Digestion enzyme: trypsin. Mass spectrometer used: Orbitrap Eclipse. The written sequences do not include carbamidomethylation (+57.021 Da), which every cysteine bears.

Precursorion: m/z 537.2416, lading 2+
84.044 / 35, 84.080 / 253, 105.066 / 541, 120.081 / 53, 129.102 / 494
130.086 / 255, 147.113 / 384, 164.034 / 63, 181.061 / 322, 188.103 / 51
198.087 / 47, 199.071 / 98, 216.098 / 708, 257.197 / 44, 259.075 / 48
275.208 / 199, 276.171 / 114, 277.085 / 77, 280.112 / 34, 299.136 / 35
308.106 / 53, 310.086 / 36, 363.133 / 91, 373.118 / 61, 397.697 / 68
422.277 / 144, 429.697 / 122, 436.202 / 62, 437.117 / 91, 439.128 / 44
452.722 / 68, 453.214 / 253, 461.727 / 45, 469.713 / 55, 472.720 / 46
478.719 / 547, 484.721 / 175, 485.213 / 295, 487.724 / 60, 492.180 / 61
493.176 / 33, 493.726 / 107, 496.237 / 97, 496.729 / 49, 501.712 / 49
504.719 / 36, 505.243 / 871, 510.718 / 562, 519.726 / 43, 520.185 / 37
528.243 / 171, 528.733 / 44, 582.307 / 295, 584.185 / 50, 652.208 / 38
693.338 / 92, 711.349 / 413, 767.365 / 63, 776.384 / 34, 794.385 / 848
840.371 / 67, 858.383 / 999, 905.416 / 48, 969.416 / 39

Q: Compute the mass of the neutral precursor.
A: Evaluating 2 × (m/z − 1.00728) gives 1072.469 Da.

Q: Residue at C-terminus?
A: Lysine (K).

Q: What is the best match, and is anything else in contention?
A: SQM[+15.9949]ECFKK
Match probability: 99%

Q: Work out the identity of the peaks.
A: [(147.11, "y1+"), (275.21, "y2+"), (422.28, "y3+"), (582.31, "y4+"), (711.35, "y5+"), (858.38, "y6+"), (429.70, "y6++"), (493.73, "y7++"), (216.10, "b2+"), (363.13, "b3+"), (492.18, "b4+"), (652.21, "b5+"), (129.10, "y1-H2O+"), (130.09, "y1-NH3+"), (257.20, "y2-H2O+"), (693.34, "y5-H2O+"), (794.39, "y6-CH4SO+"), (840.37, "y6-H2O+"), (397.70, "y6-CH4SO++"), (969.42, "y7-NH3+"), (461.73, "y7-CH4SO++"), (484.72, "y7-H2O++"), (485.21, "y7-NH3++"), (198.09, "b2-H2O+"), (199.07, "b2-NH3+"), (299.14, "b3-CH4SO+"), (188.10, "a2+"), (505.24, "p-CH4SO++"), (528.73, "p-NH3++"), (259.08, "internal M[+15.9949]E-H2O"), (276.17, "internal FK"), (277.09, "internal M[+15.9949]E"), (280.11, "internal CF-CO"), (308.11, "internal CF"), (436.20, "internal CFK"), (437.12, "internal M[+15.9949]EC"), (584.19, "internal M[+15.9949]ECF"), (84.04, "immonium E-H2O"), (84.08, "immonium K-NH3"), (120.08, "immonium F")]

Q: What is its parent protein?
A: 1-acyl-sn-glycerol-3-phosphate acyltransferase (KIW84_010589, A0A9D4YMI0, Pisum sativum), residues 211 to 218.

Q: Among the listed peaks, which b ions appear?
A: b2, b3, b4 and b5.